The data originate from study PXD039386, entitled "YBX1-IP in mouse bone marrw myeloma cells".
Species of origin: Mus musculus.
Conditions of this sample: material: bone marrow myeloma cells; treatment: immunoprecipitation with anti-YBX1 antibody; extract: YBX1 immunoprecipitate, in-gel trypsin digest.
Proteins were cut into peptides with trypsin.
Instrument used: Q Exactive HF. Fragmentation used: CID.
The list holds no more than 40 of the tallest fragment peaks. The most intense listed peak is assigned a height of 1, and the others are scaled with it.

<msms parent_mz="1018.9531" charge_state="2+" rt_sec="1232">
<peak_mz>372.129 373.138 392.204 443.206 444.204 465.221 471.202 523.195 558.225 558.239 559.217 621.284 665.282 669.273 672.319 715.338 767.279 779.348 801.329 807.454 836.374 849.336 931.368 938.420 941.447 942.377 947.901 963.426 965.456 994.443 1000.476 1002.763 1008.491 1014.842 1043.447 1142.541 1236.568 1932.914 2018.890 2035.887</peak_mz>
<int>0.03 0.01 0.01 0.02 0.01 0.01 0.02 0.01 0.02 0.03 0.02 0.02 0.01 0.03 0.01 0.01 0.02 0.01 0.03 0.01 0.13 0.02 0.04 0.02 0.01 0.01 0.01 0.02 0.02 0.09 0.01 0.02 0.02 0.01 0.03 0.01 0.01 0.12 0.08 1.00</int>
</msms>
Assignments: b3 at 372.13; ENE internal at 373.14; a4 at 443.21; b4 at 471.20; b5 at 558.24; y4 at 621.28; b6-H2O at 669.27; y6 at 779.35; b7 at 801.33; y7 at 836.37; y9 at 994.44; b9 at 1043.45; y11 at 1236.57
Peptide call: (cam)-GPC(cam)VSENEIGTGGTC(cam)QWK (about even)
Measured neutral mass: 2035.892 Da